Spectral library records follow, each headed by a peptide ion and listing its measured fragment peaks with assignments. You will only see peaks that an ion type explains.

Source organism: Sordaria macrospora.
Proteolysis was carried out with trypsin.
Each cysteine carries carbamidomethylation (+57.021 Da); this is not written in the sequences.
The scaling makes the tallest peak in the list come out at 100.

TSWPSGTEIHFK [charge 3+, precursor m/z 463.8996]
110.0715 [9] [imm(H)]
120.0815 [2] [imm(F)]
129.1026 [5] [y1-H2O]
130.0869 [3] [y1-NH3]
145.0616 [1] [int SG]
147.1127 [4] [y1]
157.0973 [10] [int PS-CO]
159.0916 [100] [imm(W)]
161.0922 [26] [a2]
171.0775 [1] [b2-H2O]
185.0921 [9] [int PS]
189.0871 [14] [b2]
224.1027 [2] [int PSG-H2O]
242.1137 [1] [int PSG]
246.1243 [9] [int SW-CO]
251.1506 [2] [int IH]
256.1081 [1] [int SW-H2O]
274.1192 [4] [int SW]
285.1347 [7] [int HF]
294.1813 [13] [y2]
357.1554 [8] [b3-H2O]
378.7041 [1] [y6-H2O++]
380.1941 [2] [int EIH]
398.2178 [1] [int IHF]
413.2299 [1] [y3-H2O]
416.2249 [2] [y7++]
431.2402 [18] [y3]
450.7328 [1] [y8-H2O++]
459.7369 [2] [y8++]
472.2058 [4] [int PSGTE]
499.2603 [5] [y9-H2O++]
527.2604 [2] [int EIHF]
544.3266 [10] [y4]
585.2891 [5] [int PSGTEI]
592.7886 [2] [y10-NH3++]
655.3544 [2] [y5-H2O]
673.3727 [6] [y5]
774.4132 [3] [y6]
813.4204 [3] [y7-H2O]
831.4375 [25] [y7]
900.4526 [6] [y8-H2O]
918.4698 [54] [y8]
1015.5198 [58] [y9]
Confidence: 99%

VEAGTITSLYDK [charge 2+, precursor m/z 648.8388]
102.0536 [8] [imm(E)]
129.1019 [3] [y1-H2O]
130.0865 [1] [y1-NH3]
136.0754 [4] [imm(Y)]
147.1128 [6] [y1]
159.0766 [1] [int GT]
201.1230 [98] [a2]
229.1178 [98] [b2]
262.1402 [12] [y2]
284.1614 [4] [int ITS-H2O]
300.1549 [8] [b3]
302.1717 [2] [int ITS]
357.1737 [2] [b4]
373.2056 [1] [int GTIT]
425.2007 [18] [y3]
440.2133 [4] [b5-H2O]
461.7449 [2] [y8-H2O++]
490.2602 [2] [y9-H2O++]
525.7740 [3] [y10-H2O++]
538.2866 [11] [y4]
625.3207 [20] [y5]
708.3497 [2] [y6-H2O]
726.3668 [44] [y6]
839.4508 [29] [y7]
940.4987 [16] [y8]
979.5012 [4] [y9-H2O]
997.5143 [35] [y9]
1050.5530 [12] [y10-H2O]
1068.5547 [100] [y10]
1197.5931 [14] [y11]
Confidence: 99%

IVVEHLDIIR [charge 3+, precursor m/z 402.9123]
84.0435 [3] [imm(E-H2O)]
86.0968 [100] [imm(L/I)]
102.0555 [5] [imm(E)]
110.0715 [17] [imm(H)]
112.0867 [1] [imm(R-NH3)]
158.0927 [2] [y1-NH3]
171.1490 [14] [int VV-CO]
175.1189 [13] [y1]
185.1648 [32] [a2]
199.1440 [6] [int VV]
201.1231 [10] [int VE-CO]
213.1590 [6] [b2]
223.1561 [2] [int HL-CO]
229.1182 [4] [int VE]
249.0974 [7] [int EH-H2O]
251.1496 [5] [int HL]
267.1092 [6] [int EH]
288.2015 [3] [y2]
348.1662 [3] [int VEH-H2O]
366.1774 [12] [int VEH]
383.7317 [34] [y6++]
401.2872 [14] [y3]
439.2490 [10] [y7-H2O++]
448.2520 [9] [y7++]
465.2443 [2] [int VVEH]
479.2611 [1] [int VEHL]
497.7868 [16] [y8++]
516.3137 [26] [y4]
547.3231 [8] [y9++]
629.3978 [44] [y5]
766.4576 [26] [y6]
877.4872 [2] [y7-H2O]
895.4987 [18] [y7]
Confidence: 99%

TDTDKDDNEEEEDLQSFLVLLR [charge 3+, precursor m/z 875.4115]
189.0873 [5] [a2]
198.0876 [2] [int QS-H2O]
199.0714 [2] [b2-H2O]
201.1240 [5] [int DL-CO]
216.0986 [2] [int QS]
217.0815 [14] [b2]
227.0667 [3] [int ED-H2O]
229.1187 [4] [int DL]
241.0812 [9] [int EE-H2O]
242.1508 [4] [int LQ]
245.0767 [5] [int ED]
259.0930 [8] [int EE]
271.1762 [2] [y2-NH3]
288.2032 [13] [y2]
318.1298 [2] [b3]
348.1921 [2] [int SFL]
356.1081 [8] [int EED-H2O]
357.1750 [2] [int DLQ]
358.1608 [1] [int EDL]
374.1190 [5] [int EED]
384.2596 [2] [y3-NH3]
401.2868 [30] [y3]
415.1460 [2] [b4-H2O]
433.1561 [3] [b4]
487.2033 [1] [int EEDL]
500.3553 [28] [y4]
503.1619 [3] [int EEED]
517.7007 [2] [b9++]
561.2482 [2] [b5]
582.2186 [4] [b10++]
613.4403 [28] [y5]
646.7382 [3] [b11++]
676.2816 [5] [b6]
711.2612 [3] [b12++]
759.7780 [4] [b13-H2O++]
760.2634 [2] [b13-NH3++]
760.5074 [38] [y6]
773.2871 [2] [b7-H2O]
791.3092 [6] [b7]
829.5223 [1] [y7-H2O]
847.5407 [100] [y7]
888.3185 [4] [b8-NH3]
905.3474 [8] [b8]
957.5941 [17] [y8-H2O]
958.5709 [14] [y8-NH3]
975.5984 [83] [y8]
1016.3795 [5] [b9-H2O]
1017.3624 [5] [b9-NH3]
1034.3915 [15] [b9]
1088.6820 [20] [y9]
1145.4329 [5] [b10-H2O]
1163.4294 [18] [b10]
1186.6719 [4] [y10-NH3]
1203.7103 [21] [y10]
1274.4702 [2] [b11-H2O]
1275.4390 [2] [b11-NH3]
1292.4749 [10] [b11]
1332.7598 [13] [y11]
1421.5034 [5] [b12]
1518.5190 [5] [b13-H2O]
1536.5453 [35] [b13]
1631.6106 [1] [b14-H2O]
1846.6951 [4] [b16-H2O]
1864.7070 [2] [b16]
Confidence: 99%

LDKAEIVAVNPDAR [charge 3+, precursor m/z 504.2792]
143.1177 [11] [int VA-CO]
158.0930 [1] [y1-NH3]
171.1127 [9] [int VA]
175.1186 [9] [y1]
185.1646 [2] [int IV-CO]
186.1242 [2] [int VN-CO]
201.0876 [2] [int AE]
213.0876 [1] [int PD]
213.1607 [2] [int IV]
214.1183 [9] [int VN]
229.1297 [3] [y2-NH3]
229.6216 [14] [y4++]
244.1301 [3] [int DK]
246.1561 [100] [y2]
285.1562 [4] [int AVN]
314.1723 [5] [int AEI]
339.2058 [2] [b3-H2O]
344.1566 [4] [y3-NH3]
357.2144 [4] [b3]
361.1819 [8] [y3]
385.2294 [1] [b7++]
410.2396 [3] [b4-H2O]
413.2386 [3] [int AEIV]
428.2502 [9] [b4]
440.2265 [4] [y4-H2O]
441.2128 [7] [y4-NH3]
442.2665 [4] [int KAEI]
458.2355 [82] [y4]
539.2872 [3] [b5-H2O]
555.2512 [11] [y5-NH3]
557.2933 [22] [b5]
572.2781 [76] [y5]
642.3843 [6] [a6]
652.3694 [4] [b6-H2O]
654.3214 [1] [y6-NH3]
670.3796 [49] [b6]
671.3495 [42] [y6]
725.3599 [4] [y7-NH3]
742.3832 [47] [y7]
751.4326 [2] [b7-H2O]
769.4456 [29] [b7]
812.4838 [5] [a8]
822.4692 [4] [b8-H2O]
840.4823 [44] [b8]
939.5521 [2] [b9]
Confidence: 99%